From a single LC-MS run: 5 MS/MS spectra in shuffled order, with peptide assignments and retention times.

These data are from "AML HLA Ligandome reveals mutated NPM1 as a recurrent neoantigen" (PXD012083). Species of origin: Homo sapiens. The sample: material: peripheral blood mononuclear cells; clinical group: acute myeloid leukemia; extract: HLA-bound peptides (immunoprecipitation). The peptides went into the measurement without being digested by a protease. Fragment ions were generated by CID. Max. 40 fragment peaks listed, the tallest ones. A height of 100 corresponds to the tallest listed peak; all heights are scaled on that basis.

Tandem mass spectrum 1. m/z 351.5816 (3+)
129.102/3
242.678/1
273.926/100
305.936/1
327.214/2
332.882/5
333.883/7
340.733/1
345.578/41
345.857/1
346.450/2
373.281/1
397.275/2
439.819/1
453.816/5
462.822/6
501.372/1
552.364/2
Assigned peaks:
precursor-H2O+++: 345.578
b8++: 453.816
y1-H2O: 129.102
b7++: 397.275
b3: 327.214
b5: 552.364
y4-NH3++: 242.678
b6++: 340.733
y4: 501.372
y3: 373.281
Match: ARVPKKILK
Match confidence: probable, 90%
Alternatives: GPIRKKLKI (outside chance, 10%)
The evidence is split between these peptides.
Eluted at 21.8 min

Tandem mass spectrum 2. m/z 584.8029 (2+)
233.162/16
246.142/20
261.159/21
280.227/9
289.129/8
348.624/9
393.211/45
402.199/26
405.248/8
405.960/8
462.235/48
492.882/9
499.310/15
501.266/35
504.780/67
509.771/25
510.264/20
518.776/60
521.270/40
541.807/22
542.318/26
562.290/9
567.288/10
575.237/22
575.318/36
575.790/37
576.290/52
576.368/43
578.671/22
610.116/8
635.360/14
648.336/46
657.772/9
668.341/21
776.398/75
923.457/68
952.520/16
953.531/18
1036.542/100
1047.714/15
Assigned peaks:
b9: 1036.542
b7: 776.398
b8: 923.457
b9++: 518.776
precursor-NH3++: 576.290
b8++: 462.235
b6: 648.336
y3: 393.211
y4: 521.270
precursor-H2O++: 575.790
b5: 501.266
b4: 402.199
b9-H2O++: 509.771
y5: 668.341
internal FL: 261.159
b9-NH3++: 510.264
y2: 246.142
y8 isotope: 953.531
y8: 952.520
Match: TDGKVFQFLN
Match confidence: secure, 99%
Eluted at 114.7 min

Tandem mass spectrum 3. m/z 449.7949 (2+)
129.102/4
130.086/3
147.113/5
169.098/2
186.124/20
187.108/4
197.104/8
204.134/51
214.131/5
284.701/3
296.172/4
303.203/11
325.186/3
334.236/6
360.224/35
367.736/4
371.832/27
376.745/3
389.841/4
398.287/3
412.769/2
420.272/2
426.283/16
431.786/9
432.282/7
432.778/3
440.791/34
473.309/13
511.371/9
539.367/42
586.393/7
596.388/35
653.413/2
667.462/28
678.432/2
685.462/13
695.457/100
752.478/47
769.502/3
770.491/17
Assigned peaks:
b7: 695.457
y2: 204.134
b8: 752.478
b5: 539.367
y4: 360.224
b6: 596.388
precursor-H2O++: 440.791
a7: 667.462
y2-H2O: 186.124
b4: 426.283
y5: 473.309
y7: 685.462
y3: 303.203
a5: 511.371
b2-NH3: 197.104
y6: 586.393
b2: 214.131
y1: 147.113
b8-H2O++: 367.736
y2-NH3: 187.108
y1-H2O: 129.102
b3-NH3: 296.172
y1-NH3: 130.086
b8++: 376.745
a4: 398.287
b7-NH3: 678.432
y8-NH3++: 412.769
Match: GRVLIGVGK
Match confidence: secure, 99%
Eluted at 45.6 min

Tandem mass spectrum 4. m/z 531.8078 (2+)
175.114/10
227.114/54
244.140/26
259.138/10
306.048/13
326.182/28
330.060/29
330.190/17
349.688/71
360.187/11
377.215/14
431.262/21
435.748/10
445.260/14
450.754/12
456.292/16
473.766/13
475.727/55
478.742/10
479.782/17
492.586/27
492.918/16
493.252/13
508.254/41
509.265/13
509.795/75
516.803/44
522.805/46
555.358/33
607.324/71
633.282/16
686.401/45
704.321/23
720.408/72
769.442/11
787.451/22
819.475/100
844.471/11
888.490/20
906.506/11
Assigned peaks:
y7: 819.475
y6: 720.408
y5: 607.324
b2-NH3: 227.114
precursor-H2O++: 522.805
b6: 686.401
y4: 508.254
b5: 555.358
b3-NH3: 326.182
b2: 244.140
b7: 787.451
b8: 888.490
y8-NH3++: 479.782
b4: 456.292
y3: 377.215
y3-NH3: 360.187
b7-H2O: 769.442
b8-H2O++: 435.748
y2-NH3: 259.138
Match: SRVIVMTTR
Match confidence: secure, 99%
Eluted at 43.3 min

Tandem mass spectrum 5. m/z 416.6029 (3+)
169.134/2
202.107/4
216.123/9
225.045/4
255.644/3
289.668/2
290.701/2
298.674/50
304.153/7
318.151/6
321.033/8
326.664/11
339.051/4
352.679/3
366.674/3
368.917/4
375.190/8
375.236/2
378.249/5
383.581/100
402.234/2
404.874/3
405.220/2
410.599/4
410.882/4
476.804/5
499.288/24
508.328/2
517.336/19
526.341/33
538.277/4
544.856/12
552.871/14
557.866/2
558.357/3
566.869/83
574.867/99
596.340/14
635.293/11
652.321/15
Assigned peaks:
y10+++: 383.581
y10++: 574.867
b10++: 566.869
y9++: 526.341
b9++: 517.336
y8++: 476.804
precursor-H2O+++: 410.599
b10-NH3++: 558.357
a2: 169.134
b5++: 290.701
b9-H2O++: 508.328
b10-H2O++: 557.866
Match: VPVKRPRVTVP
Match confidence: secure, 99%
Eluted at 55.8 min